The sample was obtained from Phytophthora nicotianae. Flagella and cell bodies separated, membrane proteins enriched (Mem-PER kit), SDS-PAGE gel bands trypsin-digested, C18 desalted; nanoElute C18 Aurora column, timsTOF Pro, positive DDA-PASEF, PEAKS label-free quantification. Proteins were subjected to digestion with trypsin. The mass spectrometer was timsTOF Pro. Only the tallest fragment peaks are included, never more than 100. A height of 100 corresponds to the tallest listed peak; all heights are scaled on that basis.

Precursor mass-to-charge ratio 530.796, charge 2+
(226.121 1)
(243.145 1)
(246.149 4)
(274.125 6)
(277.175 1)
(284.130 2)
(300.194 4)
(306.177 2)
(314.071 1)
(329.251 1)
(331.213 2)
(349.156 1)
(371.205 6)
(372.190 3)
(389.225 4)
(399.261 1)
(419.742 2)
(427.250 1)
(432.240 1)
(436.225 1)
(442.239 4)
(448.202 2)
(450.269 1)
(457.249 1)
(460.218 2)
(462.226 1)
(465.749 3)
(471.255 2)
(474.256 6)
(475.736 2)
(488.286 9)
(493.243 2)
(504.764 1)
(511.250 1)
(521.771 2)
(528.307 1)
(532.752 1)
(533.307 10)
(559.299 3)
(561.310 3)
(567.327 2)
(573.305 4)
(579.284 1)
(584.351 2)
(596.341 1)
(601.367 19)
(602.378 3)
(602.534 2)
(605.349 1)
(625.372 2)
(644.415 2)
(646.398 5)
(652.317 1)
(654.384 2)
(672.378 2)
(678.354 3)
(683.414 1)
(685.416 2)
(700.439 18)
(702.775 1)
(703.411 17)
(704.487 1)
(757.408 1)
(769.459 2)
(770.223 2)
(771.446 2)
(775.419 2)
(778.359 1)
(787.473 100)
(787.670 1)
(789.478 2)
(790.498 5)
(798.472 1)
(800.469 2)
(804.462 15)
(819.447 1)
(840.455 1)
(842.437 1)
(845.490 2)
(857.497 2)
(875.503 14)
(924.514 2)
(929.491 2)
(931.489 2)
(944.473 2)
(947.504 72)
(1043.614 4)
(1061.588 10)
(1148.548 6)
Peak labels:
| m/z | ion |
|---|---|
| 488.286 | y(4) |
| 601.367 | y(5) +L |
| 700.439 | y(6) +V |
| 787.473 | y(7) +S |
| 947.504 | y(8) +C[Carbamidomethyl] |
| 474.256 | y(8) 2+ |
| 274.125 | b(2) +IC[Carbamidomethyl] |
| 573.305 | b(5) +SVL |
| 672.378 | b(6) +V |
| 243.145 | y(2)-H2O |
| 371.205 | y(3)-H2O |
| 372.190 | y(3)-NH3 |
| 471.255 | y(4)-NH3 |
| 683.414 | y(6)-NH3 |
| 769.459 | y(7)-H2O |
| 929.491 | y(8)-H2O |
| 300.194 | internal-SVL |
| 399.261 | internal-SVLV |
Peptide call: IC[Carbamidomethyl]SVLVQNK
How sure: 99%
Modified residues: carbamidomethylation on C2
Chemical formula: C45H81N13O14S
Intensity explained: 57%
Cleavages seen: 6 of 8
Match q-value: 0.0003
Neutral mass: 1059.577 Da
Stretches of unproven order: Q7-K9